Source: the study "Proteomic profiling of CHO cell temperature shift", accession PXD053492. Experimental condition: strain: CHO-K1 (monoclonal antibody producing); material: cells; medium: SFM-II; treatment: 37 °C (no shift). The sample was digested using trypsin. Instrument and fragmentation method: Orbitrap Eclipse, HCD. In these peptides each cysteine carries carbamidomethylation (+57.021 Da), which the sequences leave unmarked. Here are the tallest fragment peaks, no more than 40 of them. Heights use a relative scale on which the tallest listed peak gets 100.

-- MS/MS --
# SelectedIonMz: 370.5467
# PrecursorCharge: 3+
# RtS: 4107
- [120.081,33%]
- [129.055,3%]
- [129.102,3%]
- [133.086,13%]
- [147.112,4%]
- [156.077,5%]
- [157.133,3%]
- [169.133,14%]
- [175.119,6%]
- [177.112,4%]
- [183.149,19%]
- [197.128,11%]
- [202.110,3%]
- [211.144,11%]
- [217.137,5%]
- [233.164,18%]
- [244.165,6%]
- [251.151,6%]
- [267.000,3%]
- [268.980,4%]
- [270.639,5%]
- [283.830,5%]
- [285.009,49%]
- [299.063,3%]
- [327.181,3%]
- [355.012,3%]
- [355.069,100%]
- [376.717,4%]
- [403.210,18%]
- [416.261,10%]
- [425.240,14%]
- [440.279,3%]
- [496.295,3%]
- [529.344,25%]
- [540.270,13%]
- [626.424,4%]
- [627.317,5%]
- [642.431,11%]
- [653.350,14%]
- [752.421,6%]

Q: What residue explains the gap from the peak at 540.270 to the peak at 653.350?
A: For a gap of 113.080, the match is leucine or isoleucine (L/I), with residue mass 113.084.

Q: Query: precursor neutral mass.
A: The value is 1108.618 Da, the product of (m/z − 1.00728) and 3.

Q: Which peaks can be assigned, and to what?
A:
immonium F	120.081
y1	175.119
y3(2+)	202.110
a2	233.164
y4(2+)	270.639
y7(3+)	283.830
y5(2+)	327.181
y6(2+)	376.717
y3	403.210
y7(2+)	425.240
y4	540.270
y5	653.350
y6	752.421

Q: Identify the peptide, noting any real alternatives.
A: LFPVLHPMR
Conf.: 99%